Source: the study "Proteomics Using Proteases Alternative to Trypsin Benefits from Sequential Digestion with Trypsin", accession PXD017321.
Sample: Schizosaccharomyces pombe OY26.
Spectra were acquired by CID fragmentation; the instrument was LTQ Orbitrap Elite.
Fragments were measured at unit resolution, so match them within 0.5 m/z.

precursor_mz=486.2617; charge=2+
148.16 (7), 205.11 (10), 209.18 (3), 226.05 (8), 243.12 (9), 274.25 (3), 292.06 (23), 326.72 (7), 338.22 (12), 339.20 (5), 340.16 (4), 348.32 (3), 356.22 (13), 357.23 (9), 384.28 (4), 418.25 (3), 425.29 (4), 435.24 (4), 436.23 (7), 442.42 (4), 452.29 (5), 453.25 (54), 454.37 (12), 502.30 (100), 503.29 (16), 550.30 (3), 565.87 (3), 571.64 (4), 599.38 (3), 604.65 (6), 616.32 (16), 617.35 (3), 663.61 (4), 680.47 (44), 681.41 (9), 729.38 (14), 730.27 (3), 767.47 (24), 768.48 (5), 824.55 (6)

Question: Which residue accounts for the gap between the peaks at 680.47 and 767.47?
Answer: Measured gap 87.00 versus residue mass 87.03: a match to serine (S).

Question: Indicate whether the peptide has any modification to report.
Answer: No, nothing to report.

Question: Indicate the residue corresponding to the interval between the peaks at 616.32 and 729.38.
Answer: A difference of 113.06 is observed; it matches leucine or isoleucine (L/I), residue mass 113.08.

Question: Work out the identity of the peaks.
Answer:
  148.16 y1 +E
  205.11 y2 +G
  292.06 y3 +S
  502.30 y5 +PI
  616.32 y6 +N
  729.38 y7 +I
  243.12 b2 +NK
  356.22 b3 +I
  680.47 b6 +NPI
  767.47 b7 +S
  824.55 b8 +G
  599.38 y6-NH3
  226.05 b2-NH3
  338.22 b3-H2O
  452.29 b4-H2O
  453.25 b4-NH3
  550.30 b5-NH3
  454.37 b4-NH3 isotope
  503.29 y5 isotope
  617.35 y6 isotope
  681.41 b6 isotope
  730.27 y7 isotope
  768.48 b7 isotope

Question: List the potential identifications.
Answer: NKINPISGE
Estimated confidence: very strong
Other possibilities: none in contention

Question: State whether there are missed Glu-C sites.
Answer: There are none.

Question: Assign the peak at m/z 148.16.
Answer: The ion observed at m/z 148.16 is y1. It represents the last residue (E), charge 1+.

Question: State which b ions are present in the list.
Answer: b2, b3, b6, b7 and b8.